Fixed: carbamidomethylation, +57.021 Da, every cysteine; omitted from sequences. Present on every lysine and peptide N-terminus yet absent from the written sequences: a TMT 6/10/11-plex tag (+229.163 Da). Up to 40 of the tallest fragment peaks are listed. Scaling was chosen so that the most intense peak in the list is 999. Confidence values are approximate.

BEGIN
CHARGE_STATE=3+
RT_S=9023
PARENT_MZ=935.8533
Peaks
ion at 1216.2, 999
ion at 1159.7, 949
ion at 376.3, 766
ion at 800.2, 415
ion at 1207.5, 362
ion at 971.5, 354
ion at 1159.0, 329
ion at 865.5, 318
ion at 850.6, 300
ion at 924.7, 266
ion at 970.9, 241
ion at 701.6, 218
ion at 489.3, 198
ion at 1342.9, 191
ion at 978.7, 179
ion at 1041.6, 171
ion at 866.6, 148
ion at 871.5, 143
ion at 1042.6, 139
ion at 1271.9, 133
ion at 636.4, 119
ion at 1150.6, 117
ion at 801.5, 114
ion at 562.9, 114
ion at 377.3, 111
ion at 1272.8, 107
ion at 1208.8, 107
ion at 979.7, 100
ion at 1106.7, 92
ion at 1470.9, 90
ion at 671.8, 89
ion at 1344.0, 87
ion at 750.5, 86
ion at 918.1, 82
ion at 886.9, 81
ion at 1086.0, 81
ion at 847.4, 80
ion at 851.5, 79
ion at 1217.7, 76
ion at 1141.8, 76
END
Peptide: SDLGVVAGLTEAQQTQIDNFIK
Match confidence: almost certain, 99%
PTMs: only the fixed ones | Chemical formula: C118[13C]8H207N29[15N]2O40 | Monoisotopic mass: 2804.5326 Da | Precursor error: +2.0 ppm | Backbone bonds with an ion: 14 of 21 | Protein: PARP-type domain-containing protein (PAPYR_1744, A0ABQ8USX8) | Organism: Paratrimastix pyriformis | Neutral mass: 2804.538 Da | Residues whose order the peaks leave open: S1-V5, V6-A7, G8-L9, T10-E11
Peak annotations: y1 +K = 376.3 | y2 +I = 489.3 | y3 +F = 636.4 | y4 +N = 750.5 | y5 +D = 865.5 | y6 +I = 978.7 | y7 +Q = 1106.7 | y8 +T = 1207.5 | b5 = 701.6 | b7 +VA = 871.5 | b9 +GL = 1041.6 | b11 +TE = 1271.9 | b12 +A = 1342.9 | b12(2+) = 671.8 | b13 +Q = 1470.9 | b14(2+) +Q = 800.2 | b15(2+) +T = 850.6 | b17(2+) +QI = 970.9 | b19(2+) +DN = 1086.0 | b20(2+) +F = 1159.0 | y5-18 = 847.4 | y1 iso1 = 377.3 | y5 iso1 = 866.6 | y6 iso1 = 979.7 | b9 iso1 = 1042.6 | b11 iso1 = 1272.8 | b12 iso1 = 1344.0

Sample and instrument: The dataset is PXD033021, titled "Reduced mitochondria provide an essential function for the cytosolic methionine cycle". Organism of origin: Paratrimastix pyriformis. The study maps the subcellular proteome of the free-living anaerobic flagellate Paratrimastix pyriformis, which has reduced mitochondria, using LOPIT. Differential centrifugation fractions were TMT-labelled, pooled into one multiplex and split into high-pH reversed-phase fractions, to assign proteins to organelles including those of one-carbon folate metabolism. Sample conditions: material: cells; tmt channels: differential centrifugation subcellular fractions (LOPIT). Enzyme: trypsin. The mass spectrometer used was Orbitrap Fusion, with CID as the fragmentation method. Fragments were measured at unit resolution, so match them within 0.5 m/z.